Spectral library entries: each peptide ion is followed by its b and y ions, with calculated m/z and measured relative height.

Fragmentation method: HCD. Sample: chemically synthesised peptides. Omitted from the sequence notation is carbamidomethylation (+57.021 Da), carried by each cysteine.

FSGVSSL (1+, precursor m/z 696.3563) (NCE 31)
132.10 10 y1
219.13 29 y2
235.11 59 b2
292.13 100 b3
306.17 34 y3
391.20 41 b4
462.26 7 y5
478.23 15 b5
549.29 5 y6
565.26 8 b6

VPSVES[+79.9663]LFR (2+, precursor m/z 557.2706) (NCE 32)
175.12 20 y1
197.13 16 b2
284.16 10 b3
322.19 12 y2
435.27 8 y3
507.74 100 y8²⁺
731.31 7 y5
830.38 9 y6
917.41 35 y7
1014.47 9 y8

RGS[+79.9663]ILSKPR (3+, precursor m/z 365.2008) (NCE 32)
136.59 1 y2²⁺
175.12 14 y1
214.13 16 b2
244.15 5 y4²⁺
272.17 54 y2
300.70 3 y5²⁺
381.13 2 b3
400.27 16 y3
487.30 100 y4
600.38 12 y5

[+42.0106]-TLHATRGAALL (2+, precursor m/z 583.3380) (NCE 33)
132.10 12 y1
245.19 13 y2
361.70 3 b6²⁺
390.21 13 b7²⁺
394.21 27 b3
425.73 40 b8²⁺
455.27 77 y9²⁺
461.25 100 b9²⁺
465.25 9 b4
511.81 9 y10²⁺
517.79 27 b10²⁺
566.29 2 b5
600.38 5 y6
701.43 31 y7
722.39 3 b6
772.47 85 y8
779.42 4 b7
850.45 7 b8
909.53 32 y9
921.49 35 b9
1022.61 3 y10
1034.57 7 b10

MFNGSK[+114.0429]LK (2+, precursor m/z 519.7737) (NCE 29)
147.11 5 y1
260.20 4 y2
279.12 20 b2
380.72 2 y6²⁺
393.16 4 b3
454.25 5 y7²⁺
502.33 5 y3
589.37 9 y4
646.39 38 y5
760.43 100 y6
892.43 1 b7
907.50 34 y7

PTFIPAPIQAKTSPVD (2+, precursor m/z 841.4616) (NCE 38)
199.11 58 b2
233.11 3 y2
330.17 18 y3
346.18 100 b3
417.20 6 y4
459.26 11 b4
528.29 6 y10²⁺
556.31 3 b5
646.34 17 y6
717.38 12 y7
845.44 6 y8
958.52 2 y9
1055.57 12 y10
1126.61 3 y11
1223.66 18 y12

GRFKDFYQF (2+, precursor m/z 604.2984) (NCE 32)
166.09 23 y1
214.13 8 b2
294.14 13 y2
302.66 3 b5²⁺
361.20 4 b3
376.20 11 b6²⁺
457.73 14 b7²⁺
489.29 14 b4
521.76 16 b8²⁺
604.32 100 b5
751.39 41 b6
914.45 51 b7
1042.51 8 b8